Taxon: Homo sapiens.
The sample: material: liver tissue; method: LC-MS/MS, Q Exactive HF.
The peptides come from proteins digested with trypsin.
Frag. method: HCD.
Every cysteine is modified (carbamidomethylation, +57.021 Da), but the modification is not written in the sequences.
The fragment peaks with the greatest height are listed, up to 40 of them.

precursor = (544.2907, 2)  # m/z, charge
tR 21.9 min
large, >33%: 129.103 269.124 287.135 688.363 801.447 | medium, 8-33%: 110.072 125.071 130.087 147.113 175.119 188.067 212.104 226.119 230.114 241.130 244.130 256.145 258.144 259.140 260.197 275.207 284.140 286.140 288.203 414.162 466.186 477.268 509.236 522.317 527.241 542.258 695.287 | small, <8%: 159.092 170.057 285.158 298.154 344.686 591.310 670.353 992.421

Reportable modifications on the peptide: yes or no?
Yes, this peptide carries carbamylation on the N-terminus.

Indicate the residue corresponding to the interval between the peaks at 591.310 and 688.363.
The spacing of 97.053 matches proline (P), whose residue mass is 97.053.

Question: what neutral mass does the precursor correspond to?
It is 1086.567 Da, since (m/z − 1.00728) × 2 gives that value.

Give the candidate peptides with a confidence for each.
  [Carbamyl]-GSVLPNSDKK (0.99)

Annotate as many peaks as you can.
{"y1 +K": 147.11, "y2 +K": 275.21, "y4 +SD": 477.27, "y5 +N": 591.31, "y6 +P": 688.36, "y6^2+": 344.69, "y7 +L": 801.45, "b2 +[Carbamyl]-GS": 188.07, "b3 +V": 287.14, "y1-18": 129.10, "y1-17": 130.09, "y6-18": 670.35, "b2-18": 170.06, "b3-18": 269.12, "a3": 259.14, "int(PN)": 212.10, "int(DK)": 244.13, "int(PNSD)": 414.16, "int(PNSDK)": 542.26}

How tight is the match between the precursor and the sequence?
The computed m/z is 544.2907; the error is therefore -0.1 ppm.

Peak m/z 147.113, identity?
Peak at m/z 147.113, assigned y1: the last residue (K), charge 1+.

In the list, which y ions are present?
y1, y2, y4, y5, y6 and y7.

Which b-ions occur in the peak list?
b2 and b3.